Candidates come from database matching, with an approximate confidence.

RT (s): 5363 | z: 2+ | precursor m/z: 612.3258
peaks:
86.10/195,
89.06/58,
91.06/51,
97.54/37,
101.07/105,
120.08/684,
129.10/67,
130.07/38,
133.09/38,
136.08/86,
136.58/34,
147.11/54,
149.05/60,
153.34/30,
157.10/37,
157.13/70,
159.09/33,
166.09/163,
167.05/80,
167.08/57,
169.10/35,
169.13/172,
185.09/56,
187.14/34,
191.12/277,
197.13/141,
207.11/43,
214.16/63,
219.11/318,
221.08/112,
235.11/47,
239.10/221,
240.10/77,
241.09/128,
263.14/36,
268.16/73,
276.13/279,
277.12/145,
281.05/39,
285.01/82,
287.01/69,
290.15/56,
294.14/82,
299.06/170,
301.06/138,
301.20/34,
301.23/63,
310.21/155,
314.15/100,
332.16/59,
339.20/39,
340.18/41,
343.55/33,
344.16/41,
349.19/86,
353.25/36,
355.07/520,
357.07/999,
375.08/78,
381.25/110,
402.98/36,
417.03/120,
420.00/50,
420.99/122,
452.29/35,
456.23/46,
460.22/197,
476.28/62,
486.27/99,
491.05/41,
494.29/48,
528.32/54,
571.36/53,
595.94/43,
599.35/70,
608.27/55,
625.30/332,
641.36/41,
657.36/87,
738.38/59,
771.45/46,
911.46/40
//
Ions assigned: 166.09 is y1 +F; 294.14 is y2 +Q; 625.30 is y5 +PSF; 738.38 is y6 +L; 219.11 is b2 +AF; 290.15 is b3 +A; 486.27 is b5 +PV; 599.35 is b6 +L; 276.13 is y2-H2O; 277.12 is y2-NH3; 608.27 is y5-NH3; 191.12 is a2; 571.36 is a6; 268.16 is internal APV; 310.21 is internal PVL; 381.25 is internal APVL; 460.22 is internal PSFQ; 494.29 is internal PVLPS; 86.10 is Imm-L/I; 101.07 is Imm-Q; 120.08 is Imm-F
Assignment: AFAPVLPSFQF
Assignment confidence: 99%
Other contenders: none
Share of listed intensity explained: 39%
Cleavages seen: 6 of 10
Specificity: one end was not made by the enzyme
Order not shown by the fragments: A1-F2, P4-V5, P7-F9

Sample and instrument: This one is from Segatella baroniae B14. Sample details: strain: B14; material: cells; medium: M2-B. enzyme=trypsin. Acquisition: HCD on Q Exactive HF.